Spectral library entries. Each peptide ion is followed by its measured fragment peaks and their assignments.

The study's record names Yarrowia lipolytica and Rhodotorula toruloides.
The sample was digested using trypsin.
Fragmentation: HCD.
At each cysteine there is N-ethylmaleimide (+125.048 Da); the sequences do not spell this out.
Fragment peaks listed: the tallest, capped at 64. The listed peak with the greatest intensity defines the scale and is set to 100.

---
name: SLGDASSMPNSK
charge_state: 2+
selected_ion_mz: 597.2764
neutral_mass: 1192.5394
mz_array: [110.38, 110.39, 128.11, 129.10, 147.11, 159.08, 173.05, 173.13, 173.15, 175.12, 178.32, 199.14, 201.12, 212.10, 216.10, 216.13, 234.14, 240.13, 244.09, 258.14, 286.14, 299.13, 313.11, 327.17, 329.19, 331.12, 331.16, 348.19, 355.16, 357.18, 360.71, 373.17, 398.21, 400.15, 409.17, 426.20, 427.23, 428.21, 444.21, 445.24, 452.75, 488.21, 494.27, 495.22, 503.27, 523.22, 553.76, 558.75, 576.28, 588.27, 622.29, 663.31, 713.28, 720.41, 731.30, 732.33, 750.35, 803.37, 821.38, 904.49, 936.41, 957.42, 975.41, 993.43]
intensity_array: [2, 1, 2, 2, 2, 2, 1, 100, 2, 2, 4, 1, 26, 4, 1, 1, 4, 1, 2, 5, 2, 3, 2, 2, 1, 2, 2, 3, 3, 2, 2, 6, 1, 1, 1, 3, 3, 5, 2, 51, 3, 2, 1, 1, 1, 2, 2, 3, 7, 4, 2, 14, 1, 2, 1, 1, 28, 2, 23, 3, 10, 1, 5, 78]
label: [null, null, null, "y1-18", "y1", "int(AS)", "int(GD)", "a2", null, null, null, null, "b2", "int(PN)", null, "y2-18", "y2", "b3-18", "int(GDA)", "b3", "int(LGD)", "int(PNS)", null, null, null, "int(GDAS)", "y3-17", "y3", "b4-18", "int(LGDA)", null, "b4", null, null, null, "b5-18", "y4-18", "y4-17", "b5", "y4", null, "y10-18^2", null, null, null, null, "y11^2", null, "y5", "precursor-18^2", null, "y6", null, null, "b8-18", "y7-18", "y7", "y8-18", "y8", null, "y9", null, "y10-18", "y10"]
Match probability: 99%

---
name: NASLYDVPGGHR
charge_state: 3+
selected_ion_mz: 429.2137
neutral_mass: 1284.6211
mz_array: [110.07, 113.07, 136.07, 141.06, 157.13, 158.08, 158.09, 169.06, 171.15, 173.13, 175.12, 178.33, 185.13, 186.09, 187.11, 201.12, 239.06, 249.16, 251.10, 254.15, 255.11, 262.14, 273.12, 277.15, 279.10, 282.14, 303.17, 311.67, 335.80, 349.16, 350.80, 350.89, 353.82, 366.19, 368.19, 368.80, 368.90, 378.17, 386.20, 392.18, 426.16, 426.22, 431.24, 450.72, 463.24, 479.21, 505.26, 506.25, 523.27, 544.32, 560.24, 581.26, 582.28, 600.34, 622.34, 630.24, 646.28, 659.33, 664.29, 673.36, 737.37, 744.32, 900.43, 910.41]
intensity_array: [3, 3, 14, 6, 3, 1, 19, 2, 2, 14, 9, 2, 2, 13, 2, 7, 2, 4, 2, 3, 10, 55, 3, 2, 9, 4, 2, 5, 2, 3, 2, 4, 2, 2, 7, 6, 10, 2, 2, 5, 2, 31, 2, 6, 3, 9, 2, 4, 100, 2, 4, 3, 2, 2, 12, 4, 3, 2, 4, 4, 16, 2, 15, 3]
label: ["imm(H)", null, "imm(Y)", null, null, null, "a2", "b2-17", null, "int(SL-28)", "y1", null, null, "b2", null, "int(SL)", null, "int(LY-28)", "int(YD-28)", "int(VPG)", "b3-18", "y5^2", "b3", "int(LY)", "int(YD)", null, null, "y6^2", null, "int(PGGH)", null, null, null, null, "b4-18", null, null, "int(YDV)", "b4", "int(LYD)", null, "y4", null, "y8^2", null, "int(SLYD)", null, "y5-17", "y5", null, null, null, null, null, "y6", null, "b6-18", null, "b6", null, "y7", null, "y8", null]
Match probability: 99%